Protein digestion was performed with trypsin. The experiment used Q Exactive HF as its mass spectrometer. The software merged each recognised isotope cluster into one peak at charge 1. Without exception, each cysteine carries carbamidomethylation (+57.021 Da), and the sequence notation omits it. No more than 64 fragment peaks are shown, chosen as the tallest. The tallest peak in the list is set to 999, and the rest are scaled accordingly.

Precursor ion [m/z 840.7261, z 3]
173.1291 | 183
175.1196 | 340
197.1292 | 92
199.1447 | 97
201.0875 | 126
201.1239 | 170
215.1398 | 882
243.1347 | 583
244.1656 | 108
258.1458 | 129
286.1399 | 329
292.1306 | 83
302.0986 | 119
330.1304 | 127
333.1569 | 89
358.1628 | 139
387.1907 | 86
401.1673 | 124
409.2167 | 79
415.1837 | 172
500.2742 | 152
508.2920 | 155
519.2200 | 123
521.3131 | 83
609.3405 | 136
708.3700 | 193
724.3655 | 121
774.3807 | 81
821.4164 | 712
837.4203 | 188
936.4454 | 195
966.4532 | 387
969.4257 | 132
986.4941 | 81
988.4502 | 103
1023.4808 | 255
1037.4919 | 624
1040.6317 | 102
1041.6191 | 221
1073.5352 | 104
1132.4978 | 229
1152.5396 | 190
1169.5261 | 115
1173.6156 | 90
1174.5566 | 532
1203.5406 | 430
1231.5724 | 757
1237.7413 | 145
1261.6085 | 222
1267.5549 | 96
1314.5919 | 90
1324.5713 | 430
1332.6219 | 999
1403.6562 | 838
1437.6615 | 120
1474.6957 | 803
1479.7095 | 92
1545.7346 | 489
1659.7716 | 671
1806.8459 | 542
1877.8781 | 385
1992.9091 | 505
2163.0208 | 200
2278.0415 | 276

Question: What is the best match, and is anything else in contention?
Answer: {"LEDGLDAFNAAATGHAEEAEFSVR": "very strong"}

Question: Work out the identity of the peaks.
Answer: y1 (175.12) | internal AE (201.09) | a2 (215.14) | b2 (243.13) | internal DGL (286.14) | internal EDG (302.10) | internal AEE (330.13) | internal AFN (333.16) | b3 (358.16) | a4 (387.19) | internal DGLD (401.17) | b4 (415.18) | y4 (508.29) | y6 (708.37) | y7 (837.42) | y8 (966.45) | y19-NH3++ (988.45) | y9 (1037.49) | y10 (1174.56) | y11 (1231.57) | y12 (1332.62) | y13 (1403.66) | y14 (1474.70) | y15 (1545.73) | y16 (1659.77) | y17 (1806.85) | y18 (1877.88) | y19 (1992.91) | y21 (2163.02) | y22 (2278.04)

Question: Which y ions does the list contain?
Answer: y1, y4, y6, y7, y8, y9, y10, y11, y12, y13, y14, y15, y16, y17, y18, y19, y21 and y22.